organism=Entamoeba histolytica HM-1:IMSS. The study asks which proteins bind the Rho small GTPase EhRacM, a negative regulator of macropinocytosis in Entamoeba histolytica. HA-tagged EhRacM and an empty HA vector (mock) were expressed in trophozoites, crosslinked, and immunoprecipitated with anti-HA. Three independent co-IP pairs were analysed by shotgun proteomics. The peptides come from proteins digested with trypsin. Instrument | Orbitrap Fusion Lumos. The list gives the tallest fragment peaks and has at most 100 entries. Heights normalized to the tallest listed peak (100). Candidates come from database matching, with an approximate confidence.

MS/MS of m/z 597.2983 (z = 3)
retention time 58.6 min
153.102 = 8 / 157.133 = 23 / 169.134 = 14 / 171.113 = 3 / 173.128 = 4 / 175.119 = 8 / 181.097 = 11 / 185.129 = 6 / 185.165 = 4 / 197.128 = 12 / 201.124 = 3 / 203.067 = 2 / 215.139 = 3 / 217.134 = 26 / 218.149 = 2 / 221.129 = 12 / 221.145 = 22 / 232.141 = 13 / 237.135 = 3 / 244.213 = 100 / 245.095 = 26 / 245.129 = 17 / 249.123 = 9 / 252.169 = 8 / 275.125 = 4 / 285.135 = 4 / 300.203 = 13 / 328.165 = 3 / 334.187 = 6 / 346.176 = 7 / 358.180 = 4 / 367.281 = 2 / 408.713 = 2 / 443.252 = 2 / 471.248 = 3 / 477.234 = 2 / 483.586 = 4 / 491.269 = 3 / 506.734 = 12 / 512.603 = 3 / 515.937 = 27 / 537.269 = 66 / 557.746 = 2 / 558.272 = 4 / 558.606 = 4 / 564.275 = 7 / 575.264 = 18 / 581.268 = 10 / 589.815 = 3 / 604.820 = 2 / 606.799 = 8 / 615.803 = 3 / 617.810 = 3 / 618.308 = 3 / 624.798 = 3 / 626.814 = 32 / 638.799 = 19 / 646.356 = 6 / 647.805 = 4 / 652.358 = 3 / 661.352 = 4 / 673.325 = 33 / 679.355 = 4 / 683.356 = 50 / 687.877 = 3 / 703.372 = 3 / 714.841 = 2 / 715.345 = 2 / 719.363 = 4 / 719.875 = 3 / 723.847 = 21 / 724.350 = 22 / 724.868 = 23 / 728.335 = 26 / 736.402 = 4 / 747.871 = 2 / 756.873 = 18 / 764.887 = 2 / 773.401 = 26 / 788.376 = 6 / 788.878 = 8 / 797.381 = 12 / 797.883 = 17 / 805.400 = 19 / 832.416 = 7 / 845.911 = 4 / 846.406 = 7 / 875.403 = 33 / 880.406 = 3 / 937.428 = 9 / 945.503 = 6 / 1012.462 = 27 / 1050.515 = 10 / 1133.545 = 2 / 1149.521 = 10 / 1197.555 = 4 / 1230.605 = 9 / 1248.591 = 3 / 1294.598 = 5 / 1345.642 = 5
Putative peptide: VPFTPVHHFFGYEGR
Match confidence: 99%
PTMs: none | Error: -0.3 ppm | Explained intensity: 33% | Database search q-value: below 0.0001 | From protein: Pyrophosphate--fructose 6-phosphate 1-phosphotransferase (EHI_000730, C4LZC2) | Residues: 409-423 | Species: Entamoeba histolytica | Precursor neutral mass: 1788.873 Da | Stretches of unproven order: G11-Y12
Identified fragments: 875.403 y7, 673.325 y11++, 1012.462 y8, 728.335 y6, 724.350 y12++ 13C, 723.847 y12++, 575.264 y9++, 797.883 y13++ 13C, 169.134 a2, 232.141 y2, 506.734 y8++, 197.128 b2, 797.381 y13++, 181.097 y3++, 581.268 y5, 1149.521 y9, 788.878 y13-H2O++ 13C, 175.119 y1, 346.176 PFT internal, 564.275 y14+++, 846.406 y14++ 13C, 334.187 PVH internal, 788.376 y13-H2O++, 1345.642 y11, 845.911 y14++, 679.355 PFTPVH internal, 624.798 y10++, 471.248 PVHH internal, 1248.591 y10, 328.165 PFT-H2O internal, 714.841 y12-H2O++, 715.345 y12-H2O++ 13C